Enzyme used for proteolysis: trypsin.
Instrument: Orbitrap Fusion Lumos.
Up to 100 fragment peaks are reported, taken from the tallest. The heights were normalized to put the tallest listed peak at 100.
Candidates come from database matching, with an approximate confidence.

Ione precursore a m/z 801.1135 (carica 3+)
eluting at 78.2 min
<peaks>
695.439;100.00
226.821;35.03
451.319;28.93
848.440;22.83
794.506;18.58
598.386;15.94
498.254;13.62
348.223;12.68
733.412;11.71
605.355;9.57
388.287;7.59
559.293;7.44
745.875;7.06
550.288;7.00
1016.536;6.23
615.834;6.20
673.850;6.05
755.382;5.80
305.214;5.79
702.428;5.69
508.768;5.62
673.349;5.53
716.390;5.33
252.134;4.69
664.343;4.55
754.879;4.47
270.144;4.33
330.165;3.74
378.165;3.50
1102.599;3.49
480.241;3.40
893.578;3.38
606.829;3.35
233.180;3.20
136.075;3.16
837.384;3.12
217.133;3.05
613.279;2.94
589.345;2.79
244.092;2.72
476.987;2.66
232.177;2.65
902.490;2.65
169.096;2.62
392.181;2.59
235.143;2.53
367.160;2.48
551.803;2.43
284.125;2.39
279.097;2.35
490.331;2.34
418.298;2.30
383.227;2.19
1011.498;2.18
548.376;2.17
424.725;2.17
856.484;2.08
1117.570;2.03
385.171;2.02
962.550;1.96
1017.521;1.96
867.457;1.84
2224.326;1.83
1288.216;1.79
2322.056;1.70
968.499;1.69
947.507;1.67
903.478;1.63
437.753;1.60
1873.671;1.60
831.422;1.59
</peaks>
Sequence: DQGK[TMTpro]DPATLDYVVPFK[TMTpro]
Confidence in the match: high
Modified residues: a TMTpro tag on K4 and a TMTpro tag on K16
Chemical formula: C98[13C]14H175N21[15N]4O32
Precursor error: +0.0 ppm
Bonds covered: 12 of 15
Observed mass: 2400.319 Da
What each peak is:
  136.075 imm. Y
  169.096 PA internal
  244.092 b2
  252.134 PAT-H2O internal
  270.144 PAT internal
  279.097 DY internal
  284.125 DPA internal
  305.214 whole tag
  330.165 TLD internal
  348.223 y3²⁺
  378.165 DYV internal
  383.227 PATL internal
  385.171 DPAT internal
  392.181 LDY internal
  424.725 b5²⁺
  451.319 y1
  490.331 GK[TMTpro] internal
  498.254 PATLD internal
  508.768 b7²⁺
  550.288 b8-H2O²⁺
  559.293 b8²⁺
  598.386 y2
  605.355 GK[TMTpro]D internal
  606.829 b9-H2O²⁺
  615.834 b9²⁺
  664.343 b10-H2O²⁺
  673.349 b10²⁺
  673.850 b10²⁺ isotope
  695.439 y3
  716.390 b4-NH3
  733.412 b4
  745.875 b11-H2O²⁺
  754.879 b11²⁺
  755.382 b11²⁺ isotope
  794.506 y4
  831.422 b5-NH3
  848.440 b5
  893.578 y5
  1016.536 b7
  1117.570 b8